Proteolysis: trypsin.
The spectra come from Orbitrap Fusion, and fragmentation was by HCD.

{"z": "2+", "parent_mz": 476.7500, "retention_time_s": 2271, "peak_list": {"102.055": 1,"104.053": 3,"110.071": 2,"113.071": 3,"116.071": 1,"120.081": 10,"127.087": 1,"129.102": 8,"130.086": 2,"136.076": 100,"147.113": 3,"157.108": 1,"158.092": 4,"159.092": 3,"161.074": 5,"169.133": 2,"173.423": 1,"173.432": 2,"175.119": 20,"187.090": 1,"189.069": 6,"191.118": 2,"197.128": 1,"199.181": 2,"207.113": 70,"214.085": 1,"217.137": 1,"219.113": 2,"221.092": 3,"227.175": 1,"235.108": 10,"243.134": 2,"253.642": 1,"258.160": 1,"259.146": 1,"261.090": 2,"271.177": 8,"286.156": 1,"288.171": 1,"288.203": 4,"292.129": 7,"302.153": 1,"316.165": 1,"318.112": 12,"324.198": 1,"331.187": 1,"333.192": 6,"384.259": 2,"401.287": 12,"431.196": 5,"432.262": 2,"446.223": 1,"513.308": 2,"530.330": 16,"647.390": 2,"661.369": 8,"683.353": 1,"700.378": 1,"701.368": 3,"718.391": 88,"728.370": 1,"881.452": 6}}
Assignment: AYGMELLR [0.99]
Elemental formula: C42H69N11O12S; Precursor error: +0.7 ppm; Cleavages seen: 7 of 7; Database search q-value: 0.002; Specificity: one end was not made by the enzyme; Residues whose order the peaks leave open: none
Annotated peaks:
102.055,immonium E
104.053,immonium M
136.076,immonium Y
157.108,y1-H2O
158.092,y1-NH3
161.074,GM-CO internal
175.119,y1
189.069,GM internal
199.181,LL-CO internal
207.113,a2
221.092,YG internal
227.175,LL internal
235.108,b2
243.134,EL internal
261.090,ME internal
271.177,y2-NH3
288.203,y2
292.129,b3
318.112,GME internal
331.187,y5 2+
384.259,y3-NH3
401.287,y3
431.196,GMEL internal
513.308,y4-NH3
530.330,y4
661.369,y5
700.378,y6-H2O
701.368,y6-NH3
718.391,y6
881.452,y7